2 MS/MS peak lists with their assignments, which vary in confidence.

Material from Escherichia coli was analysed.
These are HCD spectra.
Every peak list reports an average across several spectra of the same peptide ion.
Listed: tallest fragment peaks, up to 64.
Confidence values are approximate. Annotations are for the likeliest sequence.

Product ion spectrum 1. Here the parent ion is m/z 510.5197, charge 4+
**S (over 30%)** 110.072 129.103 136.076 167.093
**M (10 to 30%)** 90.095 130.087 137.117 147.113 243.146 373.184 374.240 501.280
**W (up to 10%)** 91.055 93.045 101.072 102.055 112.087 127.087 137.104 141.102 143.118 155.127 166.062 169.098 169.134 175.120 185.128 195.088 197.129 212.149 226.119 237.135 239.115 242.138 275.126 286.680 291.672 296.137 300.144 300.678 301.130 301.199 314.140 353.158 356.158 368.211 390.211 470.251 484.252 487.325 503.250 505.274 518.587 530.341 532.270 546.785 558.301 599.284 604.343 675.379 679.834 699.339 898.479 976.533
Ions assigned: 147.11 y(1)+ +K, 374.24 y(4)+ +GGI, 487.33 y(5)+ +I, 976.53 y(9)+, 373.18 b(3)+ +RTD, 501.28 b(4)+ +K, 300.68 b(5)++ +V, 532.27 b(8)++ +YYH, 679.83 b(11)++ +HTG, 129.10 y(1)-H2O+, 130.09 y(1)-NH3+, 356.16 b(3)-NH3+, 484.25 b(4)-NH3+, 242.14 b(4)-H2O++, 291.67 b(5)-H2O++, 239.12 internal HT, 275.13 internal HH, 296.14 internal HTG, 301.13 internal YH, 353.16 internal TGH[+57.0215], 110.07 H immonium, 112.09 R-NH3 immonium, 136.08 Y immonium
Best hit: RTDKVYYHHTGH[+57.0215]IGGIK
Match confidence: 0.50
Other contenders: RTDKVYYHH[+57.0215]TGHIGGIK 0.45
Positional isomers that this scan does not fully resolve.
Protein's organism: Escherichia coli

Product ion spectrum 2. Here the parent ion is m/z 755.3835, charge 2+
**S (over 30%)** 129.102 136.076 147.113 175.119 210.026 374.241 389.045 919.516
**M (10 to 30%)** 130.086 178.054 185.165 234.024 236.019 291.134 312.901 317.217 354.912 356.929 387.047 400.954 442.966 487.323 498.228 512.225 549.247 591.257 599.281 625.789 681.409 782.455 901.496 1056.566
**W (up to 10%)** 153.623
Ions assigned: 147.11 y(1)+ +K, 317.22 y(3)+ +GI, 374.24 y(4)+ +G, 487.32 y(5)+ +I, 681.41 y(7)+ +GH, 782.46 y(8)+ +T, 919.52 y(9)+ +H, 1056.57 y(10)+ +H, 291.13 b(2)+ +[+27.9949]-VY, 591.26 b(4)+ +YH, 512.23 b(8)++, 625.79 b(11)++ +IGG, 129.10 y(1)-H2O+, 130.09 y(1)-NH3+, 901.50 y(9)-H2O+, 136.08 Y immonium
Best hit: [+27.9949]-VYYHHTGHIGGIK
Match confidence: 0.99
PTMs: formylation on the N-terminus
Monoisotopic mass: 1508.7524 Da
Cleavages seen: 10 of 12
Protein's organism: Escherichia coli